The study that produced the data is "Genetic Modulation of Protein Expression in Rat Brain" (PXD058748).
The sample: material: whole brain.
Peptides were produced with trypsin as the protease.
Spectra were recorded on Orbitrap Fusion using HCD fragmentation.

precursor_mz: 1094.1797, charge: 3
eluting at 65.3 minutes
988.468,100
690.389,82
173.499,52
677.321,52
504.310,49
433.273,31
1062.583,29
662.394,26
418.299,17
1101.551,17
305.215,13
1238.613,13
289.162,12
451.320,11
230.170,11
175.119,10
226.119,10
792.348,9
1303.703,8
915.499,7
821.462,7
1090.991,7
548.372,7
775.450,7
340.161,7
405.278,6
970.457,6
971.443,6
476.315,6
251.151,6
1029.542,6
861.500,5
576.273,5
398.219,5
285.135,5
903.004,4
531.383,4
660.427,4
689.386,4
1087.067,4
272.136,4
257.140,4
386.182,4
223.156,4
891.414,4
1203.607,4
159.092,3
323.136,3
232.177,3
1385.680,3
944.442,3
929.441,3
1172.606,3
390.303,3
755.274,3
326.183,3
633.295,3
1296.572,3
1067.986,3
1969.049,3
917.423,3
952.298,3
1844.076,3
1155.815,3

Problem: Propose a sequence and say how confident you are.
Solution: [TMTpro]-QAWPQNSSSC[Carbamidomethyl]GTEGTFHLPVDTGTENR
P(correct): 0.99

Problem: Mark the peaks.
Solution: 988.468: y9 | 690.389: b3 | 677.321: y6 | 504.310: b2 | 433.273: b1 | 662.394: a3 | 1101.551: y10 | 305.215: whole tag | 1238.613: y11 | 289.162: y2 | 175.119: y1 | 226.119: internal PQ | 792.348: y7 | 915.499: b5 | 340.161: internal PQN | 405.278: a1 | 970.457: y9-H2O | 971.443: y9-NH3 | 476.315: a2 | 251.151: internal HL | 1029.542: b6 | 576.273: y5 | 398.219: internal FHL | 285.135: internal FH | 272.136: y2-NH3 | 257.140: internal FH-CO | 386.182: internal TFH | 223.156: internal HL-CO | 891.414: y8 | 1203.607: b8 | 159.092: immonium W | 1385.680: y12